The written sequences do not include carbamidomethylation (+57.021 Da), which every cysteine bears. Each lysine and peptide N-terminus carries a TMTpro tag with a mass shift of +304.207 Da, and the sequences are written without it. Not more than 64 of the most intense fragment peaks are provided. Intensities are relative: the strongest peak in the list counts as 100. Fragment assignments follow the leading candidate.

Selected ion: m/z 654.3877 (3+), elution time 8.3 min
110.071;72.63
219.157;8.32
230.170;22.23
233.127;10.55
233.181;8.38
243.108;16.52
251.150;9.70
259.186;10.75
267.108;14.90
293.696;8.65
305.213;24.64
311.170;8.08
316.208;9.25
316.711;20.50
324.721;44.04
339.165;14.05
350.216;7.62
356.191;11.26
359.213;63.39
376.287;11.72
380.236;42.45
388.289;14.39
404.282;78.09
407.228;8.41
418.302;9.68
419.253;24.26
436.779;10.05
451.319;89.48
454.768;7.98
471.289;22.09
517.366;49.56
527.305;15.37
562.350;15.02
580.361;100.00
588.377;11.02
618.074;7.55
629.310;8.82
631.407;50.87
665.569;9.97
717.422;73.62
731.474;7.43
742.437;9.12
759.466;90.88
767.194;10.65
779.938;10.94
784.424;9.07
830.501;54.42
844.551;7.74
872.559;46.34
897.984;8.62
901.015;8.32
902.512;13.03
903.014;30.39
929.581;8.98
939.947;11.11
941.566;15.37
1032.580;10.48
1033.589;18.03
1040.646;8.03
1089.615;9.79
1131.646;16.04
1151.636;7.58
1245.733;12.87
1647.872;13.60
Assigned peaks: 110.071 is imm. H, 243.108 is int(NQ), 251.150 is int(LH), 267.108 is int(HE), 305.213 is whole tag, 350.216 is int(VLH), 356.191 is int(LNQ), 359.213 is y3++, 376.287 is a1, 404.282 is b1, 451.319 is y1, 517.366 is b2, 562.350 is y2-H2O, 580.361 is y2, 631.407 is b3, 717.422 is y3, 731.474 is a4, 742.437 is b4-NH3, 759.466 is b4, 830.501 is y4, 1032.580 is b6, 1131.646 is b7
Best candidate: VLNQLCVLHEK, very high
Molecular formula: C75[13C]14H151N19[15N]4O23S; Calculated mass: 1960.1425 Da; Error: -0.6 ppm; Share of listed intensity explained: 59%; Protein match: Albumin (ALB, P02768); Species: Homo sapiens; Neutral mass: 1960.141 Da; Peptide ends: one end was not made by the enzyme; Order not fixed by the main ion series: L5-C6

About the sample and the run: Sampled organism(s): Homo sapiens. Conditions of this sample: run type: fraction series; material: spinal cord tissue; extract: high-pH reversed-phase peptide fraction; fraction: 25. Proteins were subjected to digestion with trypsin. Instrument = Orbitrap Astral; fragmentation = HCD.